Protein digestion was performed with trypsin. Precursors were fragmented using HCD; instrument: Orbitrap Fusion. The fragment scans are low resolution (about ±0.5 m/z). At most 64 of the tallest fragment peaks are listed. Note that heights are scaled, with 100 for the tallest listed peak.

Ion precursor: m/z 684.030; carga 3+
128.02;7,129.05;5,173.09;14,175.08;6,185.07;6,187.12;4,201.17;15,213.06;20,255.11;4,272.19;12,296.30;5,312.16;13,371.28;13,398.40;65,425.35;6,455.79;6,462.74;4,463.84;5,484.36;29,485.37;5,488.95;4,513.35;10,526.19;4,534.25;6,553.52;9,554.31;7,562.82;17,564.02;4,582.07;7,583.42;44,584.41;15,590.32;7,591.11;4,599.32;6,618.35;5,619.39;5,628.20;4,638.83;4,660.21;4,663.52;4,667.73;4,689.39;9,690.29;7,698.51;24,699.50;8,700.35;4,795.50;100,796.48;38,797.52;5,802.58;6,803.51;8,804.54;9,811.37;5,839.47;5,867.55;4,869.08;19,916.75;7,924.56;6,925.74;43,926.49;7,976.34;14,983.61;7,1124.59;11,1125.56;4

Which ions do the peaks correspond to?
y1 +R = 175.08, y2 +P = 272.19, y3 +V = 371.28, y4 +I = 484.36, y5 +V = 583.42, y6 +D = 698.51, y7 +P = 795.50, y7²⁺ = 398.40, y8²⁺ +M = 463.84, y9 +G = 983.61, y15²⁺ = 804.54, y16²⁺ +E = 869.08, y17²⁺ +I = 925.74, y18²⁺ +T = 976.34, b2 +VT = 201.17, b5 +IER = 599.32, b8 +PNG = 867.55, b10²⁺ +AE = 534.25, b11 +G = 1124.59, b11²⁺ = 562.82, b3-H2O = 296.30, a2 = 173.09, a8 = 839.47, y4 M+1 = 485.37, y5 M+1 = 584.41, y6 M+1 = 699.50, y7 M+1 = 796.48, b11 M+1 = 1125.56

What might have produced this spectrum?
1. VTIERPNGAEGMPDVIVPR: 0.99

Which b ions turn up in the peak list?
b2, b5, b8, b10 and b11.